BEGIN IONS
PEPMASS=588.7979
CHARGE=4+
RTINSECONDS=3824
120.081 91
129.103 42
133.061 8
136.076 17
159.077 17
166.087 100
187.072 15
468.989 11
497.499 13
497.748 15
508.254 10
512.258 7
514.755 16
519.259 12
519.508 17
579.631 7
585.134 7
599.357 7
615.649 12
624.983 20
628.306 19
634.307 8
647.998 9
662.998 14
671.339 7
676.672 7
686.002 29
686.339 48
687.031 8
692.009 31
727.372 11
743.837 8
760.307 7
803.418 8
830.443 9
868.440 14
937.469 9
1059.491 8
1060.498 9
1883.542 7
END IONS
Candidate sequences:
  DERKGKLLKEDEYMHNSIF [probable, 90%]
Elemental formula: C103H162N28O33S
Error: +1.9 ppm
Cleavages seen: 6 of 18
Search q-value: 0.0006
Labelled peaks: F immonium = 120.081, Y immonium = 136.076, y1 = 166.087, b10++ = 599.357, b15+++ = 624.983, b16+++ = 662.998, b17+++ = 692.009, b14++ = 868.440

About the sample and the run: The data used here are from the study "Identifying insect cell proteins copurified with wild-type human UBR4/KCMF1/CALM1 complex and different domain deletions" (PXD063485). Origin (species): Trichoplusia ni. Recorded for this sample: strain: High Five cells; material: purified recombinant human UBR4/KCMF1/CALM1 complex with copurified insect proteins; extract: HisTrap affinity and size-exclusion purification. Proteins were cut into peptides with Asp-N. Fragmentation was carried out by HCD, with Orbitrap Exploris 480 as the instrument.